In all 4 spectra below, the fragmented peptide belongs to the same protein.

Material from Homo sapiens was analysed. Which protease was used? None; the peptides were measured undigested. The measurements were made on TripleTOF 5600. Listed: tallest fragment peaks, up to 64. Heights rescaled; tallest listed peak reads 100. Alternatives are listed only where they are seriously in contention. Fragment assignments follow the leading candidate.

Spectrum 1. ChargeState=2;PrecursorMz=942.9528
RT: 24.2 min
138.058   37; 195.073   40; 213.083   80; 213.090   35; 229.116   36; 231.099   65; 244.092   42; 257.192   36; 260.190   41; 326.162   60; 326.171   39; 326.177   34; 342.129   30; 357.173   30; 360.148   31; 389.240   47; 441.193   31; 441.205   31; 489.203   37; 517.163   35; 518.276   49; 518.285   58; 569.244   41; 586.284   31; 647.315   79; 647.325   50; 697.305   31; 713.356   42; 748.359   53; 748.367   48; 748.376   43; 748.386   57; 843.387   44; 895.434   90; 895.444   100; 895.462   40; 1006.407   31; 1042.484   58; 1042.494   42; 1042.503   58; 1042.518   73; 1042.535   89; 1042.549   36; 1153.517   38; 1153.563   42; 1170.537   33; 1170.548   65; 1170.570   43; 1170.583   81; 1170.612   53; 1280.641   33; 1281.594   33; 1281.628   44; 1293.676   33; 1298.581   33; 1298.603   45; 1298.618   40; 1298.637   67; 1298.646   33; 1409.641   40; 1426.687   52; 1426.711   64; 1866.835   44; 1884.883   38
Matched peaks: [(389.24, "y3 +ELK"), (518.29, "y4 +E"), (647.33, "y5 +E"), (748.38, "y6 +T"), (895.44, "y7 +F"), (1042.50, "y8 +F"), (1170.57, "y9 +Q"), (1298.62, "y10 +Q"), (1426.69, "y11 +Q"), (231.10, "b2 +ET"), (843.39, "b7"), (1281.59, "y10-NH3"), (213.09, "b2-H2O"), (326.17, "b3-H2O"), (441.19, "b4-H2O"), (1884.88, "p")]
Candidate: ETLDQQQFFTEEELK
Confidence in the match: 99%

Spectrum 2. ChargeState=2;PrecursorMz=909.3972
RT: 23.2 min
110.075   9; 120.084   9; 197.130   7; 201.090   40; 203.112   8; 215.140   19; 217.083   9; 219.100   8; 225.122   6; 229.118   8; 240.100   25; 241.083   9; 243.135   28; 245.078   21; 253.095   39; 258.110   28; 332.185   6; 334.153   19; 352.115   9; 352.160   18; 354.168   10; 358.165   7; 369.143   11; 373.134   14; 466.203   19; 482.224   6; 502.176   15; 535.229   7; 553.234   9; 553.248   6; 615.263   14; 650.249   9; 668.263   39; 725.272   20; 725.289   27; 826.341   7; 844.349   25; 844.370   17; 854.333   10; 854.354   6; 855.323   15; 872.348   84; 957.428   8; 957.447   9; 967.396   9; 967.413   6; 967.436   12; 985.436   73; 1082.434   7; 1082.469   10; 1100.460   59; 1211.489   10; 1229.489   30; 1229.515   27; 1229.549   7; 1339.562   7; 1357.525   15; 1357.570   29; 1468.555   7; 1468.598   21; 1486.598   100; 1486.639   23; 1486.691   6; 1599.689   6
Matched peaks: [(219.10, "y2 +EA"), (332.19, "y3 +L"), (253.10, "b2 +HD"), (352.16, "b3 +V"), (466.20, "b4 +N"), (553.23, "b5 +S"), (668.26, "b6 +D"), (725.29, "b7 +G"), (872.35, "b8 +F"), (985.44, "b9 +L"), (1100.46, "b10 +D"), (1229.52, "b11 +E"), (615.26, "b11++"), (1357.57, "b12 +Q"), (1486.60, "b13 +E"), (1599.69, "b14 +L"), (201.09, "y2-H2O"), (334.15, "b3-H2O"), (535.23, "b5-H2O"), (650.25, "b6-H2O"), (854.33, "b8-H2O"), (855.32, "b8-NH3"), (967.44, "b9-H2O"), (1082.47, "b10-H2O"), (1211.49, "b11-H2O"), (1339.56, "b12-H2O"), (1468.60, "b13-H2O"), (957.45, "a9"), (215.14, "internal EL-CO"), (217.08, "internal DE-CO"), (225.12, "internal EL-H2O"), (229.12, "internal LD"), (240.10, "internal EQ-H2O"), (243.14, "internal EL"), (245.08, "internal DE"), (258.11, "internal EQ"), (373.13, "internal DEQ"), (502.18, "internal DEQE")]
Candidate: HDVNSDGFLDEQELEA
Confidence in the match: 99%

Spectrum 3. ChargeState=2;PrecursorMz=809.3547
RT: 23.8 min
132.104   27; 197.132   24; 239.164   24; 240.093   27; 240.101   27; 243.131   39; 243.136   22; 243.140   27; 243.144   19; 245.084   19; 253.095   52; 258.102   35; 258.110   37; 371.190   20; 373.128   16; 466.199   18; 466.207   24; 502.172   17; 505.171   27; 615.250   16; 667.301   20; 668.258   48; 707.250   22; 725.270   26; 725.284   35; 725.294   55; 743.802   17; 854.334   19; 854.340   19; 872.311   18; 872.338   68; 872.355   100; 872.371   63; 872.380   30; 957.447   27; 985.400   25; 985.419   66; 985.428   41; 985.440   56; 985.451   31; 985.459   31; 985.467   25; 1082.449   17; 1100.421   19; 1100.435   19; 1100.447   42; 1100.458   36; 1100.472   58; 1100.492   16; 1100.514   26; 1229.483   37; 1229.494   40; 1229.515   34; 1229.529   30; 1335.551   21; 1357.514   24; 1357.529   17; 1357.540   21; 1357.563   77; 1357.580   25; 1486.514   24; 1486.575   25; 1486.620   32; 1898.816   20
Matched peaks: [(132.10, "y1 +L"), (253.10, "b2 +HD"), (466.21, "b4 +VN"), (668.26, "b6 +SD"), (725.28, "b7 +G"), (872.36, "b8 +F"), (985.44, "b9 +L"), (1100.46, "b10 +D"), (1229.52, "b11 +E"), (615.25, "b11++"), (1357.56, "b12 +Q"), (1486.62, "b13 +E"), (743.80, "b13++"), (243.14, "y2-H2O"), (371.19, "y3-H2O"), (854.34, "b8-H2O"), (1082.45, "b10-H2O"), (957.45, "a9")]
Candidate: HDVNSDGFLDEQEL
Confidence in the match: 99%

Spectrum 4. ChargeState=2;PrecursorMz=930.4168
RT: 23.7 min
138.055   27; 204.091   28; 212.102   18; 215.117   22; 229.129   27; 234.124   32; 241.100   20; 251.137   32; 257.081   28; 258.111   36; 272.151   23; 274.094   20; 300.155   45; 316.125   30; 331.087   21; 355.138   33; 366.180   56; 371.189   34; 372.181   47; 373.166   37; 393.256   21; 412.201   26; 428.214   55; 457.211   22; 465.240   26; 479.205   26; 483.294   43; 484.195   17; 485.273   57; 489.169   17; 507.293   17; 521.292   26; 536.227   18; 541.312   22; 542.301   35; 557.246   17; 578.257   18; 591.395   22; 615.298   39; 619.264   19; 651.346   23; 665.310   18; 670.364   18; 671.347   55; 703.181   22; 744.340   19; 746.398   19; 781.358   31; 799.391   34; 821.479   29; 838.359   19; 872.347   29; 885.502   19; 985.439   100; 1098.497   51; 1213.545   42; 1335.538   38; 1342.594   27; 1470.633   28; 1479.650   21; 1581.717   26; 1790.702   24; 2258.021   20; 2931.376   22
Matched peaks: [(366.18, "b3 +LHD"), (465.24, "b4 +V"), (781.36, "b7 +NSD"), (838.36, "b8 +G"), (985.44, "b9 +F"), (1213.55, "b11 +LD"), (1342.59, "b12 +E"), (1470.63, "b13 +Q"), (372.18, "y3-H2O")]
Candidate: LHDVNSDGFLDEQELE
Confidence in the match: 99%

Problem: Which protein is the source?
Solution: Nucleobindin-2 (NUCB2, P80303).

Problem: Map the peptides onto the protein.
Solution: LHDVNSDGFLDEQELE (252-267), HDVNSDGFLDEQEL (253-266), HDVNSDGFLDEQELEA (253-268), ETLDQQQFFTEEELK (334-348).

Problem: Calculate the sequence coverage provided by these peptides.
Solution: The covered part amounts to 32 of 420 residues (8%).